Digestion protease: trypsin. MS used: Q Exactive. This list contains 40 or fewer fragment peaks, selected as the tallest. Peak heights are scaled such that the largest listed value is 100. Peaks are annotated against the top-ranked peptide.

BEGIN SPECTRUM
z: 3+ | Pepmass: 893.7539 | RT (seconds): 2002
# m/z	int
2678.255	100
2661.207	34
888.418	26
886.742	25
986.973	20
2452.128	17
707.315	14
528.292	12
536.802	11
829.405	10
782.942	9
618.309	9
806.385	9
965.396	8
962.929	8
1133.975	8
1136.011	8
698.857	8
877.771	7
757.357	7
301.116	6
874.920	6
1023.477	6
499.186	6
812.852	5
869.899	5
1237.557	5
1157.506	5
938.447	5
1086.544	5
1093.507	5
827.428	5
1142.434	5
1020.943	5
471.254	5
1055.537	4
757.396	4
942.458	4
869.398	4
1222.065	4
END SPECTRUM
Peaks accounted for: 986.973 b18^2; 2452.128 y22; 707.315 y6; 829.405 b15^2; 806.385 y7; 812.852 y15^2; 869.899 y16^2 iso1; 1237.557 y11; 1157.506 b21-NH3^2; 1093.507 b20-NH3^2; 1055.537 b9; 942.458 b8; 869.398 y16^2
Potential peptides:
1. VQWKVDN[+0.9840]ALQSGN[+0.9840]SQESVTEQDSK | 40%
2. VQ[+0.9840]WKVDNALQSGN[+0.9840]SQESVTEQDSK | 20%
3. VQWKVDN[+0.9840]ALQ[+0.9840]SGNSQESVTEQDSK | 10%
4. VQ[+0.9840]WKVDNALQ[+0.9840]SGNSQESVTEQDSK | 5%
These differ only in where the modification sits.
Measured neutral mass: 2678.240 Da